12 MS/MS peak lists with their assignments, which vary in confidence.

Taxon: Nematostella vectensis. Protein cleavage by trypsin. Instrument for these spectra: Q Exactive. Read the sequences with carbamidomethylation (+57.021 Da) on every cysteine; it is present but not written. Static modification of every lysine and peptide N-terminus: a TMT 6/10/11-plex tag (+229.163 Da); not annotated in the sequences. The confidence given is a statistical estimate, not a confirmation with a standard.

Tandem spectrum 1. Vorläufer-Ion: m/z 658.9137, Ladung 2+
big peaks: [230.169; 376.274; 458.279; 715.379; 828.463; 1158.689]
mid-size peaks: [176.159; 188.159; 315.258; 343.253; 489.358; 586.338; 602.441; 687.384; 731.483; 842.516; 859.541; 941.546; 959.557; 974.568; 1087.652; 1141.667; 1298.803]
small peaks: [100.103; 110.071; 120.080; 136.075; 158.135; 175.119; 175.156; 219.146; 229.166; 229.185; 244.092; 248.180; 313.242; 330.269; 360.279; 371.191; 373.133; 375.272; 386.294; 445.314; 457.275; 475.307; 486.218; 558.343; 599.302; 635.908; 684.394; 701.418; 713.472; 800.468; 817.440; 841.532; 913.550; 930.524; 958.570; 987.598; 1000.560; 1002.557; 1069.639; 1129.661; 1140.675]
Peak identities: 376.274 y1 +K, 489.358 y2 +L, 602.441 y3 +L, 731.483 y4 +E, 859.541 y5 +Q, 974.568 y6 +D, 343.253 b1 +L, 458.279 b2 +D, 586.338 b3 +Q, 715.379 b4 +E, 828.463 b5 +L, 941.546 b6 +L, 713.472 y4-H2O, 841.532 y5-H2O, 842.516 y5-NH3, 315.258 a1, 558.343 a3, 687.384 a4, 800.468 a5, 913.550 a6, 244.092 int DQ, 371.191 int QEL, 373.133 int DQE, 486.218 int DQEL, 230.169 whole tag
Candidate peptides:
1) LDQELLK, probable

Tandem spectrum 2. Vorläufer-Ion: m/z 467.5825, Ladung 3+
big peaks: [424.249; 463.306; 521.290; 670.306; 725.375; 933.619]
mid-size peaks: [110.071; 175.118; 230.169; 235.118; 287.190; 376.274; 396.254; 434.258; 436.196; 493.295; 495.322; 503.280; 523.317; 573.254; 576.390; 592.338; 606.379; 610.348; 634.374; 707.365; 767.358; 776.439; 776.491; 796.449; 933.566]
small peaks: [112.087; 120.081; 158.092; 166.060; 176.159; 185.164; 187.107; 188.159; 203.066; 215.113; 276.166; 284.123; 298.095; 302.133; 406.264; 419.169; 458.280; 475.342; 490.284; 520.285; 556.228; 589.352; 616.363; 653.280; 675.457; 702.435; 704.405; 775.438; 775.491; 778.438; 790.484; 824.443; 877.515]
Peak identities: 175.118 y1 +R, 276.166 y2 +T, 436.196 y3 +C, 573.254 y4 +H, 670.306 y5 +P, 767.358 y6 +P, 287.190 b1 +G, 434.258 b2 +F, 521.290 b3 +S, 634.374 b4 +L, 158.092 y1-NH3, 419.169 y3-NH3, 556.228 y4-NH3, 653.280 y5-NH3, 503.280 b3-H2O, 616.363 b4-H2O, 406.264 a2, 493.295 a3, 606.379 a4, 110.071 Imm-H, 112.087 Imm-R-NH3, 120.081 Imm-F, 230.169 whole tag
Candidate peptides:
1) GFSLPPHCTR, confident

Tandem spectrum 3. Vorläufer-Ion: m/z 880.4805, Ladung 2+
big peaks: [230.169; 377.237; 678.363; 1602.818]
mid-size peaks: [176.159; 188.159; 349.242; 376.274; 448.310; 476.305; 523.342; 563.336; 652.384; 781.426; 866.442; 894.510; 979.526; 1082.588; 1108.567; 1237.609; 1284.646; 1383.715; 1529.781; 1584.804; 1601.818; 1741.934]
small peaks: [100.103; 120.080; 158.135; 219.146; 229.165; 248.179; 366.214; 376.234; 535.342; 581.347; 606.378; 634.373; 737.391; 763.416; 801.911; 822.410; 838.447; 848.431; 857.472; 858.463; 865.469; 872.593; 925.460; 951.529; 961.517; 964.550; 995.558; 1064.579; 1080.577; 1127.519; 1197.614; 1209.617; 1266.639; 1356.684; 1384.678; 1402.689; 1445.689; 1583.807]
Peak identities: nothing assigned
Candidate peptides: unassigned

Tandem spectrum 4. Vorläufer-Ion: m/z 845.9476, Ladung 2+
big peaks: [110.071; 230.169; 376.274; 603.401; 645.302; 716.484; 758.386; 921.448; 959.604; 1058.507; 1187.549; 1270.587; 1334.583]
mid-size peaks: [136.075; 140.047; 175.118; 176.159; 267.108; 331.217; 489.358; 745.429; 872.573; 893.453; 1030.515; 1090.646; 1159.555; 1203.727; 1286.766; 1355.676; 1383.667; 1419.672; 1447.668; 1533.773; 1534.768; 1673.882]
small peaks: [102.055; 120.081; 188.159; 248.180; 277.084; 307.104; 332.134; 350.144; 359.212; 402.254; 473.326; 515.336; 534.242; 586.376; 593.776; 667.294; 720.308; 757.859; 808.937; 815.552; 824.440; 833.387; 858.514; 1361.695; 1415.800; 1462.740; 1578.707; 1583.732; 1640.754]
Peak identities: 175.118 y1 +R, 534.242 y4 +NNM, 720.308 y6 +GE, 833.387 y7 +L, 331.217 b1 +T, 402.254 b2 +A, 515.336 b3 +L, 745.429 b5 +TE, 858.514 b6 +I, 102.055 Imm-E, 230.169 whole tag
Candidate peptides:
1) TALTEILGENNMR, likely

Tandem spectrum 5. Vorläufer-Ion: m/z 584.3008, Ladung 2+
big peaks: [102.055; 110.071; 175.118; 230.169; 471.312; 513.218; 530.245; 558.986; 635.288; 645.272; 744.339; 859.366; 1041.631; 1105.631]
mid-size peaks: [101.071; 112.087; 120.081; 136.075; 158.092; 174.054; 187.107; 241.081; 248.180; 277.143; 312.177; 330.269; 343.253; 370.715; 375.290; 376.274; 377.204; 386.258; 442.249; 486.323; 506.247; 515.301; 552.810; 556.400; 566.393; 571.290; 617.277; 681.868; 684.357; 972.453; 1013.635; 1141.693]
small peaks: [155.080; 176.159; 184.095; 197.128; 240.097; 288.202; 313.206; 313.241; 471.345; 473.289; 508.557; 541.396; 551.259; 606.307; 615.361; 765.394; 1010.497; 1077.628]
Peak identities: nothing assigned
Candidate peptides: not identified

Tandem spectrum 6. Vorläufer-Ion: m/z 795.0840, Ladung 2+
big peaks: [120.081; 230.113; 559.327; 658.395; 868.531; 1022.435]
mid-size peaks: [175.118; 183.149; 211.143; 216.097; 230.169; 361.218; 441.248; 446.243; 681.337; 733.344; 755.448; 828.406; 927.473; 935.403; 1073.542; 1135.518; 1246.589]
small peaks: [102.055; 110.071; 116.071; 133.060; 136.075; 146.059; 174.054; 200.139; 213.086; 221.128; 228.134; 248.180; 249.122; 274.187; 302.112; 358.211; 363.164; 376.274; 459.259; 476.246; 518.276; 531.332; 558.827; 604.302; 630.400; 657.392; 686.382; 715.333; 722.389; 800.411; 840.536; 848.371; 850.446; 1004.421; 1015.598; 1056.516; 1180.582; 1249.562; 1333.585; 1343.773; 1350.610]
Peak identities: nothing assigned
Candidate peptides: no confident match

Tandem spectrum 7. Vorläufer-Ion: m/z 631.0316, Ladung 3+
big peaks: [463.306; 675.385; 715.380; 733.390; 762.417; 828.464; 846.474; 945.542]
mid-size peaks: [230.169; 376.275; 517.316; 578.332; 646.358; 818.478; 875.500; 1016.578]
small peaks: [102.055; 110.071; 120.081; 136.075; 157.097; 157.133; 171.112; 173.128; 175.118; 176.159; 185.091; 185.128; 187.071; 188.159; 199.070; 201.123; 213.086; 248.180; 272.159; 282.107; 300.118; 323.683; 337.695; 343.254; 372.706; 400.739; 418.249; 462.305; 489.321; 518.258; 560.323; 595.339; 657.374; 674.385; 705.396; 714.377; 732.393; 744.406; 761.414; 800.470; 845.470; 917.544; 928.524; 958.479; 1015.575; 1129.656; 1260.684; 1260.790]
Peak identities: nothing assigned
Candidate peptides: unidentified

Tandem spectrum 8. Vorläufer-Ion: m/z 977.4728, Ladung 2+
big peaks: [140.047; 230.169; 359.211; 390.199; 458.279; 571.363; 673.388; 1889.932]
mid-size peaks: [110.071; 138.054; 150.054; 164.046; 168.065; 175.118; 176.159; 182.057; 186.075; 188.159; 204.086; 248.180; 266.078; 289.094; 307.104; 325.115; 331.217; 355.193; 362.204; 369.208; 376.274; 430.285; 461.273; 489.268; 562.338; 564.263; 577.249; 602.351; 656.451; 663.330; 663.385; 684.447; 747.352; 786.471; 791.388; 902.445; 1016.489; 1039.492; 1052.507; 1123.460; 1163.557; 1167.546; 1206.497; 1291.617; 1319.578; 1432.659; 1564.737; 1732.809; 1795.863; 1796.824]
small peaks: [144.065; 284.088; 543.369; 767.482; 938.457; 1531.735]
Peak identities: 175.118 y1 +R, 902.445 y7, 1016.489 y8 +N, 1163.557 y9 +F, 1291.617 y10 +Q, 390.199 b1 +C, 564.263 b3 +SS, 663.330 b4 +V, 791.388 b5 +Q, 938.457 b6 +F, 1052.507 b7 +N, 1564.737 b11, 362.204 a1, 230.169 whole tag
Candidate peptides:
1) CSSVQFNPQTWSQR, probable

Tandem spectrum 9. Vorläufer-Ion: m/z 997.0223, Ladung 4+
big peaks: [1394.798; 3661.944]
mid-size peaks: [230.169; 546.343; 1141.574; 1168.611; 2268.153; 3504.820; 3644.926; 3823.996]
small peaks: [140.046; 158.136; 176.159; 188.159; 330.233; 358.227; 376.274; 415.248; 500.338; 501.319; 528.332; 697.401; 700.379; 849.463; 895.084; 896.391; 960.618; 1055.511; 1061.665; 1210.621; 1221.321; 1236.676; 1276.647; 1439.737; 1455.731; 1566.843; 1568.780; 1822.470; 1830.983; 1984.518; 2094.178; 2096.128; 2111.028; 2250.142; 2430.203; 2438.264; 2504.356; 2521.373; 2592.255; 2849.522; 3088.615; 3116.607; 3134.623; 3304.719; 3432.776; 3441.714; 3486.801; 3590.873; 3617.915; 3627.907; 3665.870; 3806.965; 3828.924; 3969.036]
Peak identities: nothing assigned
Candidate peptides: not identified

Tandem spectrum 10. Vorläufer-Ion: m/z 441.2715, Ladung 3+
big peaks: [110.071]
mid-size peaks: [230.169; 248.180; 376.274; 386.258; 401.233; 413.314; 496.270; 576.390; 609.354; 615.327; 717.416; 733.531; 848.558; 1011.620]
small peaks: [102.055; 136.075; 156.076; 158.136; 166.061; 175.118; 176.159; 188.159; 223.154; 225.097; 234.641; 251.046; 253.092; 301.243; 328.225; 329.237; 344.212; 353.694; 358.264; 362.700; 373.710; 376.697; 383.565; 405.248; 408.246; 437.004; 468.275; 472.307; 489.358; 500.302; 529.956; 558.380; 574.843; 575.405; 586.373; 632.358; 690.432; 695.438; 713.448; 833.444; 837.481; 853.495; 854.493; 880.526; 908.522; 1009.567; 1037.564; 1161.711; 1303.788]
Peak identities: 376.274 y1 +K, 489.358 y2 +L, 576.390 y3 +S, 713.448 y4 +H, 496.270 b2 +EH, 609.354 b3 +I, 373.710 b4²⁺ +H, 833.444 b5 +S, 358.264 y1-H2O, 558.380 y3-H2O, 695.438 y4-H2O, 468.275 a2, 225.097 int HS, 102.055 Imm-E, 110.071 Imm-H, 230.169 whole tag
Candidate peptides:
1) EHIHSLK, probable

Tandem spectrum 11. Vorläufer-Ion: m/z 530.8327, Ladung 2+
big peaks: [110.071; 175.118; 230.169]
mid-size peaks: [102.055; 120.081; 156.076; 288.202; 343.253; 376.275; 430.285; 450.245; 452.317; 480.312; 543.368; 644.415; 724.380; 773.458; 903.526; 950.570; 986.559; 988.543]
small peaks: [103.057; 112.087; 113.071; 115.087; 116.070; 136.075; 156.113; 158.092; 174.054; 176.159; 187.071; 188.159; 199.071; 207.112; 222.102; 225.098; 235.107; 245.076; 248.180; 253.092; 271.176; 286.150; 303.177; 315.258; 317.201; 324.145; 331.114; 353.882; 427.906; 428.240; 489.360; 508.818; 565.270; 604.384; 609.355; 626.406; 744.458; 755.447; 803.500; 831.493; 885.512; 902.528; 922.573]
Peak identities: 175.118 y1 +R, 288.202 y2 +I, 744.458 y6, 317.201 b1 +S, 430.285 b2 +L, 543.368 b3 +I, 644.415 b4 +T, 773.458 b5 +E, 158.092 y1-NH3, 271.176 y2-NH3, 626.406 b4-H2O, 755.447 b5-H2O, 102.055 Imm-E, 112.087 Imm-R-NH3, 230.169 whole tag, 103.057 Imm-E 13C
Candidate peptides:
1) SLITEIR, probable

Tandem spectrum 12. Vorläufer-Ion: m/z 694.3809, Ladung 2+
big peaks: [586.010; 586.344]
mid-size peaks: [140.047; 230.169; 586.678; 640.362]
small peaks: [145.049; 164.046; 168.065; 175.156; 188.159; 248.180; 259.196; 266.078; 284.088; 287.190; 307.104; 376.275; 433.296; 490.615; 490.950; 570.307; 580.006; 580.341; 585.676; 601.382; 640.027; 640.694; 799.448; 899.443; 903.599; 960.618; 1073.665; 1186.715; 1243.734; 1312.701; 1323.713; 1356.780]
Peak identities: nothing assigned
Candidate peptides: no confident match